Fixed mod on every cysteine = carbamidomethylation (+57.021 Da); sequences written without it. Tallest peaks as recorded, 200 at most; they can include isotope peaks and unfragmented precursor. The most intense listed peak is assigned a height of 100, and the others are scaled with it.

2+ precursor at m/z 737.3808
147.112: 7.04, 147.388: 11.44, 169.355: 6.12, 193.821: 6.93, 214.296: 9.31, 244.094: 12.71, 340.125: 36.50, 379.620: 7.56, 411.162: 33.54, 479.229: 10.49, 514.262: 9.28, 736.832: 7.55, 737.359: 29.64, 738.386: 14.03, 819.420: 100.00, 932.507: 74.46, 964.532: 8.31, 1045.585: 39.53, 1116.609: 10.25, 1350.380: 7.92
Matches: {"ENNALISQNETLK": "near certain"}
Mods: none | Formula: C61H104N18O24 | Error: -0.0 ppm | Matched intensity: 71% | Backbone bonds with an ion: 6 of 12 | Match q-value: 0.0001 | From protein: Centromere-associated protein E-like isoform X1 (LOC113505257, A0A7E5WSC0) | Position in protein: 1407-1419 | Protein's organism: Trichoplusia ni | Stretches of unproven order: E1-N2, S7-L12
Peaks accounted for: 147.112 y1, 244.094 b2, 340.125 b3-H2O, 411.162 b4-H2O, 819.420 y7, 932.507 y8, 1045.585 y9, 1116.609 y10

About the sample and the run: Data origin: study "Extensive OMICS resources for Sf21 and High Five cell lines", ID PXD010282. Organisms in this study: Spodoptera frugiperda and Trichoplusia ni. Recorded for this sample: strain: High Five; material: cells; extract: tryptic peptides, high pH reversed-phase prefractionated; method: MaxQuant Andromeda peak list, HCD FTMS. Digestion of the proteins employed trypsin. Peaks come from MaxQuant's processed lists, in which most multiply charged fragments are given as 1+.